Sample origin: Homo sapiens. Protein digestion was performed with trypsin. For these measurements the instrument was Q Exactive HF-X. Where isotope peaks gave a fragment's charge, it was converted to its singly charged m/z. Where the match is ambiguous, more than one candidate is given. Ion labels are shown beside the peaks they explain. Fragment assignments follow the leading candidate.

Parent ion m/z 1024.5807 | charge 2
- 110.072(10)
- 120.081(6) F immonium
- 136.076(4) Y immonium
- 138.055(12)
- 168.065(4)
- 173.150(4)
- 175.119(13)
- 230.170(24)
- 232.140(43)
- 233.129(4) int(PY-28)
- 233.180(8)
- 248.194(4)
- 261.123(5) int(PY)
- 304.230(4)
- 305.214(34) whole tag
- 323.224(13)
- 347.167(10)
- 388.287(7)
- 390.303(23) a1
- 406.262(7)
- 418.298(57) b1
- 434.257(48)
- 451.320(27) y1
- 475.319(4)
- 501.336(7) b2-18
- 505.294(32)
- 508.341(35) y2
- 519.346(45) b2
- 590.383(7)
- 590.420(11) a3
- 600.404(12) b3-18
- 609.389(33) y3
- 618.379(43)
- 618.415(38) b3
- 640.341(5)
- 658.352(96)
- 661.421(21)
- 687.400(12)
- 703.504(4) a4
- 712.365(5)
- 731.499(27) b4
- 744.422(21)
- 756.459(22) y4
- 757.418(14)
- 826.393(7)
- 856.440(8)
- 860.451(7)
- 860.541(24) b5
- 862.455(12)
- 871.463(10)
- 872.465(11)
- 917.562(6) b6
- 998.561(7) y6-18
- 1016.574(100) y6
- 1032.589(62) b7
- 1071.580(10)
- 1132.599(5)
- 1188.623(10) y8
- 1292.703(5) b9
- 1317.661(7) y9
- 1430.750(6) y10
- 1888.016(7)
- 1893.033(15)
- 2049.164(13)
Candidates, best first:
  [TMTpro]-LTVLEGDPYFTGK[TMTpro] | almost certain
Modified residues: a TMTpro tag on the N-terminus and a TMTpro tag on K13 | Bonds covered: 11 of 12 | Residues whose order the peaks leave open: P8-Y9